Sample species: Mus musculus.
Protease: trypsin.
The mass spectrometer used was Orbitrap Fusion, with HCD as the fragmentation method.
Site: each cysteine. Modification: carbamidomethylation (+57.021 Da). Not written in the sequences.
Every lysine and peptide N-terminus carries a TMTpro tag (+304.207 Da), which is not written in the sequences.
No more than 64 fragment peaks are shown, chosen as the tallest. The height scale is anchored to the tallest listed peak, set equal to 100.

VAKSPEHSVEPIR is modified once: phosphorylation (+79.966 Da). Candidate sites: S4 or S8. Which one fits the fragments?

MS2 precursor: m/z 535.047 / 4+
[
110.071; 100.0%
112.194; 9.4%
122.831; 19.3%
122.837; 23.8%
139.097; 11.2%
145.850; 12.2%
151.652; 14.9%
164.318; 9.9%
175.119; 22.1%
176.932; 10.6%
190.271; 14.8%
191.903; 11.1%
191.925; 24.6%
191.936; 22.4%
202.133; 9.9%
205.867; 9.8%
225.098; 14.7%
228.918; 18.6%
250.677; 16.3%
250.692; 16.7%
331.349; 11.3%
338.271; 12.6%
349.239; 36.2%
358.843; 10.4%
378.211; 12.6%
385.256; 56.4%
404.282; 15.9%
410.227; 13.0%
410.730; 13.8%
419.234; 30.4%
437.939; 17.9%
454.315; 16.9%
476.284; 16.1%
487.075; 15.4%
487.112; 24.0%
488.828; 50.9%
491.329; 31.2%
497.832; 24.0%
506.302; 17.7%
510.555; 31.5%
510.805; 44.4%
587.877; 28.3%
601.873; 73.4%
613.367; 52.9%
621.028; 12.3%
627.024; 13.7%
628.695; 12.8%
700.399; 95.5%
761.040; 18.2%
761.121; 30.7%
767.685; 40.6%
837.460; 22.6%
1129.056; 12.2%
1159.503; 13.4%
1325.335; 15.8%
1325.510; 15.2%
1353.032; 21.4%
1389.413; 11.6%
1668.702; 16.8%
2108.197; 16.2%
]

The modification sits at S4, so the peptide is VAKS(ph)PEHSVEPIR. With the modification on S4 there is a fit to y(7)^2 at 419.234, y(6) at 700.399 and y(7) at 837.460; with it on S8 there is not.

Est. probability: 0.99
Fragment assignments:
m/z 110.071: Imm-H
m/z 700.399: y(6)
m/z 601.873: b(6)-H3PO4^2
m/z 385.256: y(3)
m/z 613.367: y(5)
m/z 488.828: b(4)-H3PO4^2
m/z 510.805: precursor-H3PO4^4 isotope
m/z 510.555: precursor-H3PO4^4
m/z 419.234: y(7)^2
m/z 837.460: y(7)
m/z 175.119: y(1)
m/z 454.315: b(3)^2
m/z 404.282: b(1)
m/z 225.098: int(HS)
m/z 410.227: y(7)-H2O^2